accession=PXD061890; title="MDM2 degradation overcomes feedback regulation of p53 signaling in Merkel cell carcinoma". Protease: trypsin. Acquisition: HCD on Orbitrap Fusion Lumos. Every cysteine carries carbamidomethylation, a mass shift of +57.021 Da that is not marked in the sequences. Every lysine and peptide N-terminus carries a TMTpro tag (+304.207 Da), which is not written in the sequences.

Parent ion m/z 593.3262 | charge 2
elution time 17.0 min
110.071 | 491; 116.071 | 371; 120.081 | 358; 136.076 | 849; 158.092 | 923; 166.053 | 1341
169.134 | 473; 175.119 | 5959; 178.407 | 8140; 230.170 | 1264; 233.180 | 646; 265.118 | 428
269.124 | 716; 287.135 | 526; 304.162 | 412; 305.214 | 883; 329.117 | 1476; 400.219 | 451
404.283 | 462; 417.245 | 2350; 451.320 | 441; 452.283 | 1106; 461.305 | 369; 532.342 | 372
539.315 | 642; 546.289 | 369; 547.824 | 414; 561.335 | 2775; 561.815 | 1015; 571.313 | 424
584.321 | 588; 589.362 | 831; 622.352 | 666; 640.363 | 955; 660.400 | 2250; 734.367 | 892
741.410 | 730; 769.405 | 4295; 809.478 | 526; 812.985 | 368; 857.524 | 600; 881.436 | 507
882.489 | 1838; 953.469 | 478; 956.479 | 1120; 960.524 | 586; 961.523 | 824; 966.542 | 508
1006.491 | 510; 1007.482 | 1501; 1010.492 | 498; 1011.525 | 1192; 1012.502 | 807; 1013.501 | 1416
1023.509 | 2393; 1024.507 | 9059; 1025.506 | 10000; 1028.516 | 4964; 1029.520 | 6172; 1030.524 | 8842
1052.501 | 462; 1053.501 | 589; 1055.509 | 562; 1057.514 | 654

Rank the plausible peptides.
1. FSTELER, 99%

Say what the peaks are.
y1 = 175.119, b4 = 769.405, y3 = 417.245, b5 = 882.489, b6 = 1011.525, b1 = 452.283, b3 = 640.363, y1-NH3 = 158.092, y6 = 734.367, whole tag = 305.214, a4 = 741.410, b3-H2O = 622.352, b2 = 539.315, parent-H2O++ = 584.321, y2-NH3 = 287.135, y3-NH3 = 400.219, y2 = 304.162, y4 = 546.289, imm. F = 120.081

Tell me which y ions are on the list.
y1, y2, y3, y4 and y6.

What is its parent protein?
Switch-associated protein 70 (SWAP70, Q9UH65), residues 387 to 393.

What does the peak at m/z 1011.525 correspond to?
Ion b6 is the peak at m/z 1011.525: the first 6 residues (FSTELE), charge 1+.

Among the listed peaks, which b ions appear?
b1, b2, b3, b4, b5 and b6.